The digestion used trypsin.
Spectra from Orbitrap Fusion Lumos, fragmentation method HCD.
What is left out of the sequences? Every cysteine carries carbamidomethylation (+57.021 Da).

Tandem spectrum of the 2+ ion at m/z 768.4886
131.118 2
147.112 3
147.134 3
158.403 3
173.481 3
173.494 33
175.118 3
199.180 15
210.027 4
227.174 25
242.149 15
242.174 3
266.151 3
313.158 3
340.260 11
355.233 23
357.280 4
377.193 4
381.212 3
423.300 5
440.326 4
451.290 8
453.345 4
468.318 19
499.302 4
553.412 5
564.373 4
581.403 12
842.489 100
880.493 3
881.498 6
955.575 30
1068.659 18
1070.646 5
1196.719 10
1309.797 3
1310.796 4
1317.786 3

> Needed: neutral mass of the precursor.
Result 1534.963 Da; calc: (m/z − 1.00728) × 2.

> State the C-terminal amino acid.
R, arginine.

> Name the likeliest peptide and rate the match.
#1 ILLQLLPVFNPLR, probability 0.99

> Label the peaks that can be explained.
m/z 175.118: y1
m/z 199.180: a2
m/z 227.174: b2
m/z 242.149: int. LQ
m/z 340.260: b3
m/z 355.233: int. LLQ
m/z 423.300: int. LLPV
m/z 440.326: a4
m/z 451.290: b4-17
m/z 468.318: b4
m/z 499.302: y4
m/z 553.412: a5
m/z 564.373: b5-17
m/z 581.403: b5
m/z 842.489: y7
m/z 955.575: y8
m/z 1068.659: y9
m/z 1196.719: y10
m/z 1309.797: y11
m/z 1310.796: y11 13C